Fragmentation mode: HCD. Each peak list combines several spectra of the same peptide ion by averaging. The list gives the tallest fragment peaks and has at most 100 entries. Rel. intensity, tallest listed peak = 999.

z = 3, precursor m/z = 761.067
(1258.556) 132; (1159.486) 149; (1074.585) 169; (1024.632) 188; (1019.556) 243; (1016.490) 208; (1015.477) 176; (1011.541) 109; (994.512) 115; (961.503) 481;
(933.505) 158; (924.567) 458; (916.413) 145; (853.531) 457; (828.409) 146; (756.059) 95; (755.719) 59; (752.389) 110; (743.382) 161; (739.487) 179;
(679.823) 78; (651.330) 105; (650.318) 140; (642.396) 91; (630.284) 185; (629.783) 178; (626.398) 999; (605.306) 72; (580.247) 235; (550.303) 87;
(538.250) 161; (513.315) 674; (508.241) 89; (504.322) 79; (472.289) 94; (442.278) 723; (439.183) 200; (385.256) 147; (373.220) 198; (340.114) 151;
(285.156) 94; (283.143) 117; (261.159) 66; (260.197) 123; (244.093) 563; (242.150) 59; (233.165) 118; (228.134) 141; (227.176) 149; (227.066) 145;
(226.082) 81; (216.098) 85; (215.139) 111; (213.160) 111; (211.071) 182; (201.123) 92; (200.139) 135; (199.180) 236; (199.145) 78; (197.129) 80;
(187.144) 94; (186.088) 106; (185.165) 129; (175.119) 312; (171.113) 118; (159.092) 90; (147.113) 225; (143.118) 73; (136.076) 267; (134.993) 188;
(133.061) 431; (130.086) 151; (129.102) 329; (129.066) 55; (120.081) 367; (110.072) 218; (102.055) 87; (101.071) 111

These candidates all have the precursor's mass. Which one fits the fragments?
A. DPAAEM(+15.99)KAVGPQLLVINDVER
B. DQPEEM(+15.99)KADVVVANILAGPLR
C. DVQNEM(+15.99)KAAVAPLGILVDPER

Candidate B: DQPEEM(+15.99)KADVVVANILAGPLR.

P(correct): 99%
Explained peaks:
immonium Q 101.07
immonium E 102.06
int(AG) 129.07
int(VA-CO) 143.12
int(VA) 171.11
y1 175.12
int(AN) 186.09
int(VV) 199.15
int(IL-CO) 199.18
int(KA) 200.14
a2 216.10
b2-H2O 226.08
b2-NH3 227.07
int(IL) 227.18
int(NI) 228.13
int(LAG) 242.15
b2 244.09
int(VAN) 285.16
y3 385.26
y4 442.28
y5 513.32
b10++ 580.25
y6 626.40
b11++ 629.78
b11++ isotope 630.28
y7 739.49
b15++ 828.41
y8 853.53
y9 924.57
y19++ 1019.56
y20-H2O++ 1074.59
b10 1159.49
b11 1258.56